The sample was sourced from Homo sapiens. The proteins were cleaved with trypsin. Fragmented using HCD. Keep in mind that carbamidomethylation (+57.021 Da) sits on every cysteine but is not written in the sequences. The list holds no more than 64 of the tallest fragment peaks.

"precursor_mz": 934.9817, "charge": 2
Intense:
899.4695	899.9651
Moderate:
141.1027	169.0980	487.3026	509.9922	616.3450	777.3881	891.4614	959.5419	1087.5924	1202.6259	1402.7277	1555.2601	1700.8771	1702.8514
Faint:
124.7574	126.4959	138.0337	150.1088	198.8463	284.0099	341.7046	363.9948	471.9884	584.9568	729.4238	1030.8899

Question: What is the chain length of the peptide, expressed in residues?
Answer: Its length is 17 residues.

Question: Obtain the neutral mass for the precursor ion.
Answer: Subtract 1.00728 from the m/z and multiply the result by 2: 1867.949 Da.

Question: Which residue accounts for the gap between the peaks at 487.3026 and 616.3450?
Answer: With a residue mass of 129.0426, glutamate (E) matches the gap of 129.0424.

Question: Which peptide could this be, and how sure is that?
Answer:
#1 APPNSSLDQMVLEAQLR (99%)

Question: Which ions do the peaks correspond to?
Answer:
mz,ion
487.3026,y4
616.3450,y5
729.4238,y6
959.5419,y8
1087.5924,y9
1202.6259,y10
1402.7277,y12
1700.8771,y15
899.4695,y16++
169.0980,b2
141.1027,a2
899.9651,y16++ iso1

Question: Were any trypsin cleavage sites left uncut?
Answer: None present.